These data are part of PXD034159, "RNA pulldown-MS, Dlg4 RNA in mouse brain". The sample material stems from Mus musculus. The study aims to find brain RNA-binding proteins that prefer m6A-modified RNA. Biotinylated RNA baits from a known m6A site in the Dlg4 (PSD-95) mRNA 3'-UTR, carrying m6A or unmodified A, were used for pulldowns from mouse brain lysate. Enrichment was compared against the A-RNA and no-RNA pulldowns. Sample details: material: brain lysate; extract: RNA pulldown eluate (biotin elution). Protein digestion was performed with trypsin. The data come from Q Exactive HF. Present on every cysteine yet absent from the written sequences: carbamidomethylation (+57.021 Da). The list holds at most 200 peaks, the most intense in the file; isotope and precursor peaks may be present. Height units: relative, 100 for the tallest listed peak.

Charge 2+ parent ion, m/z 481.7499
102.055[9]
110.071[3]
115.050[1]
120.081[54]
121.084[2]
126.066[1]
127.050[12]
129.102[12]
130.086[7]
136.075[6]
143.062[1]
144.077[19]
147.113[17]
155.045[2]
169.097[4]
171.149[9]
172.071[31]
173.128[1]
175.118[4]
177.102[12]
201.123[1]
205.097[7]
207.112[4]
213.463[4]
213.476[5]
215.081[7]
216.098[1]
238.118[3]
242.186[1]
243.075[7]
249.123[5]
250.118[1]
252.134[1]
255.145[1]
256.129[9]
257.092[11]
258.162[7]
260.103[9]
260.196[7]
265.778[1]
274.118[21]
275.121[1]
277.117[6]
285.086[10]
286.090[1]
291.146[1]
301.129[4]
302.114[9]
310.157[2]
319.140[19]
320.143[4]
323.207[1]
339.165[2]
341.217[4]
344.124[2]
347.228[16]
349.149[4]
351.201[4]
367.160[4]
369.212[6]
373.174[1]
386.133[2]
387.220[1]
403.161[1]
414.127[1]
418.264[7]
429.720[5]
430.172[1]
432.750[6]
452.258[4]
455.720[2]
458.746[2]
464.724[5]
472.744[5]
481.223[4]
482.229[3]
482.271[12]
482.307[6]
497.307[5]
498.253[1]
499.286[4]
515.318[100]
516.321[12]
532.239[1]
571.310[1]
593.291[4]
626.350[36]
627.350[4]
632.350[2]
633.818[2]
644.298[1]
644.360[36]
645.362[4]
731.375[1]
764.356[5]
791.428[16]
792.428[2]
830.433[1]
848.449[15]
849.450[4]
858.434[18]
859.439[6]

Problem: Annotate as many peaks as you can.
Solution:
y1	147.113
y2	260.196
y3	347.228
y4	418.264
y5	515.318
y5++	258.162
y6	644.360
y7	791.428
y8	848.449
b2	172.071
b3	319.140
y1-H2O	129.102
y1-NH3	130.086
y2-H2O	242.186
y4-NH3++	201.123
y5-H2O	497.307
y6-H2O	626.350
y8-H2O	830.433
b2-NH3	155.045
b3-H2O	301.129
b3-NH3	302.114
b4-H2O	430.172
a2	144.077
a3	291.146
p-H2O++	472.744
int. PA	169.097
int. GF-CO	177.102
int. GF	205.097
int. PAS-H2O	238.118
int. FE-CO	249.123
int. PAS	256.129
int. FE	277.117
int. PASL	369.212
imm. E	102.055
imm. F	120.081
imm. F isotope	121.084
b3 isotope	320.143
y5 isotope	516.321
y6-H2O isotope	627.350
y6 isotope	645.362
y7 isotope	792.428
y8 isotope	849.450

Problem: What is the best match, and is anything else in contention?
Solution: NGFEPASLK (confidence 0.99)

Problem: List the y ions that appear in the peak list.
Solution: y1, y2, y3, y4, y5, y6, y7 and y8.